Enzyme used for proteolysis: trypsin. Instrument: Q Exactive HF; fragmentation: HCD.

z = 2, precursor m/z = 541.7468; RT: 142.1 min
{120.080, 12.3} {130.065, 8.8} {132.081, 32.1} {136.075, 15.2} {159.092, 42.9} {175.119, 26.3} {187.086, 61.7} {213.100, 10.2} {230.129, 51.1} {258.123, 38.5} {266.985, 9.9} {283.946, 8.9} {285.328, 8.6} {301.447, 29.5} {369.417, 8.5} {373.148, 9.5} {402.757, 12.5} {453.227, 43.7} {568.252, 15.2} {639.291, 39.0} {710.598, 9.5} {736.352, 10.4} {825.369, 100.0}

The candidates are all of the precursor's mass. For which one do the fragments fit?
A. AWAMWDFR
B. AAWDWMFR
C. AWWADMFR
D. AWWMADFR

C
Compare the matched b and y ions: 3 for A, 2 for B, 6 for C and 4 for D.

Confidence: 99%
Fragment ions:
- 120.080: F immonium
- 159.092: W immonium
- 175.119: y1
- 230.129: a2
- 258.123: b2
- 373.148: internal-WAD
- 453.227: y3
- 568.252: y4
- 639.291: y5
- 825.369: y6